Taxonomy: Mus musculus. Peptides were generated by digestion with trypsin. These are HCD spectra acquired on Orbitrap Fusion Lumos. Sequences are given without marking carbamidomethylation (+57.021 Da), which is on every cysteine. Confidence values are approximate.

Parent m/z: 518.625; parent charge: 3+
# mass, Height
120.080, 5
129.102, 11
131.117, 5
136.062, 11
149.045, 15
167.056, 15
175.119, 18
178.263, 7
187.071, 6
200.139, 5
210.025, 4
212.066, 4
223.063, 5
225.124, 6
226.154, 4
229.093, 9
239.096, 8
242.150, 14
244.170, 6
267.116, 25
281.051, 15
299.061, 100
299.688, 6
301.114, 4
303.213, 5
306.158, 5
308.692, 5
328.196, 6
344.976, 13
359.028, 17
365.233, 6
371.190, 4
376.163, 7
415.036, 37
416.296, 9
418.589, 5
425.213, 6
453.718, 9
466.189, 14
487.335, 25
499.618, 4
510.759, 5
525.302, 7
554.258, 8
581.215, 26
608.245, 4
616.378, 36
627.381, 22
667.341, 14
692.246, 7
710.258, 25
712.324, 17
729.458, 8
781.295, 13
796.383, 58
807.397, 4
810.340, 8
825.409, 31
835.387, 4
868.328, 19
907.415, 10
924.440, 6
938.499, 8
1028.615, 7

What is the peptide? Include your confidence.
GGGEPKGELLEAIKR
ID confidence: 99%

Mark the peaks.
175.119 -> y1 | 200.139 -> y3-NH3²⁺ | 244.170 -> y4²⁺ | 299.688 -> y5-H2O²⁺ | 301.114 -> b4 | 303.213 -> y2 | 308.692 -> y5²⁺ | 365.233 -> y6²⁺ | 416.296 -> y3 | 487.335 -> y4 | 499.618 -> y14³⁺ | 525.302 -> internal PKGEL | 616.378 -> y5 | 627.381 -> y11²⁺ | 712.324 -> b8 | 729.458 -> y6 | 807.397 -> b9-H2O | 825.409 -> b9 | 938.499 -> b10 | 1028.615 -> y9